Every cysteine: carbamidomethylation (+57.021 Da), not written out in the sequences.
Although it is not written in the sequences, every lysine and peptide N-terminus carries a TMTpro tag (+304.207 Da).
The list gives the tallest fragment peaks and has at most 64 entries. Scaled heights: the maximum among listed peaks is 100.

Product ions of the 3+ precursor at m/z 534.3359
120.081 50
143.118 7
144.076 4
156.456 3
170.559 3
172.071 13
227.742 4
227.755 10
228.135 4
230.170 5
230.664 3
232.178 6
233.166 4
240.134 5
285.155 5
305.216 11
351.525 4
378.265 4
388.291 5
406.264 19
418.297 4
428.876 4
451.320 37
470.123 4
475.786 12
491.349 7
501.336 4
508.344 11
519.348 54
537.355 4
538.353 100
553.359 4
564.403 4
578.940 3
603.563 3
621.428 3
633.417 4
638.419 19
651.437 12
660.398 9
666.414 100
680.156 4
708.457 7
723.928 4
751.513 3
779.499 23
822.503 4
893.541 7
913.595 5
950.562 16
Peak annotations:
  451.320 y1 +K
  538.353 y2 +S
  651.437 y3 +I
  708.457 y4 +G
  822.503 y5 +N
  406.264 b1 +T
  519.348 b2 +L
  666.414 b3 +F
  779.499 b4 +I
  893.541 b5 +N
  950.562 b6 +G
  501.336 b2-H2O
  378.265 a1
  491.349 a2
  638.419 a3
  144.076 int NG-CO
  172.071 int NG
  228.135 int IN
  285.155 int ING
  120.081 imm(F)
  305.216 tag ion
Suggested sequence: TLFINGISK
Chance of being right: 99%
Mass error: +0.8 ppm
Explained intensity: 78%
Backbone bonds with an ion: 8 of 8
Protein match: Mechanosensitive cation channel TMEM63B (TMEM63B, Q5T3F8)
Location: 241-249
Species: Homo sapiens
Residues whose order the peaks leave open: none

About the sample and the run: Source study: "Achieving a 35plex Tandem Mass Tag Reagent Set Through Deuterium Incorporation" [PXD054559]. The origin of the sample is Homo sapiens. The study extends TMTpro isobaric tagging to a 35-plex set by adding deuterium-containing reporter variants, normalising non-deuterated and deuterated channels as separate sub-plexes joined by a bridge channel. The approach was applied to compare protein expression between human cell lines and to a cysteine chemoproteomics experiment for compounds binding Pin1 cysteine-113. Sample details: material: cells. Digestion protease: trypsin. Precursors were fragmented using HCD.